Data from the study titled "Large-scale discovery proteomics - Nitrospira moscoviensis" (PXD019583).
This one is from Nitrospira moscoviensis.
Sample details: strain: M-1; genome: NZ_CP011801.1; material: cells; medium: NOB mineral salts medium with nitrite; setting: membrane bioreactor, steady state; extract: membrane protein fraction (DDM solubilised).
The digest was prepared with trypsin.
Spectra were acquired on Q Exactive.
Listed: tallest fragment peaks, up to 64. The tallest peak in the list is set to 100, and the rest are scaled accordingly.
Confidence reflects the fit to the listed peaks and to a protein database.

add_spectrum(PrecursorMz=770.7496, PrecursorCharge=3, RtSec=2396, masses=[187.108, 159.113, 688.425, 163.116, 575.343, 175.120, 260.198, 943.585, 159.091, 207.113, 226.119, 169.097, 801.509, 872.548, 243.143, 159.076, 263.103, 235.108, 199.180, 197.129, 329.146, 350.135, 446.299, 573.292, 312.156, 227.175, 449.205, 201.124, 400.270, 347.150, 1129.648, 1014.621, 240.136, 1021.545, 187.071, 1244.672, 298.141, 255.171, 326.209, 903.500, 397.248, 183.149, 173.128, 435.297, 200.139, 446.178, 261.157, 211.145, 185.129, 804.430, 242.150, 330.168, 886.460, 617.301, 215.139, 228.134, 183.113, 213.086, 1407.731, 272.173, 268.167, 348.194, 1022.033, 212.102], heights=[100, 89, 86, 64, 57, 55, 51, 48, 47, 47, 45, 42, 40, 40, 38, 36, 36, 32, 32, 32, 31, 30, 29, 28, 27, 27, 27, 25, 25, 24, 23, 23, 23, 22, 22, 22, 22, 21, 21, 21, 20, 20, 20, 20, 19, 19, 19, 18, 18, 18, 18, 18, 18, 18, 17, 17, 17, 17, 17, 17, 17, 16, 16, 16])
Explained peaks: 159.113 a2; 169.097 b2-H2O; 187.108 b2; 215.139 y4-NH3(2+); 260.198 y2; 312.156 int(IES-H2O); 329.146 int(DVN); 330.168 int(IES); 350.135 int(SFD); 446.299 y4; 449.205 b4; 575.343 y5; 688.425 y6; 801.509 y7; 872.548 y8; 903.500 b8; 943.585 y9; 1014.621 y10; 1129.648 y11; 1244.672 y12; 1407.731 y13
Candidate: VSFDVNKLYDN[Deamidated]AAAIIESVIK (confidence 99%)
PTMs: deamidation on N11 | Formula: C105H168N24O34 | Share of listed intensity explained: 43% | Bonds covered: 13 of 20 | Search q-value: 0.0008 | From protein: Large ribosomal subunit protein uL1 (rplA, A0A0K2G9K8) | Residues: 174-194 | Organism: Nitrospira moscoviensis | Neutral mass: 2309.227 Da | Order not fixed by the main ion series: V1-S2, F3-D4, V5-L8, S18-V19, I20-K21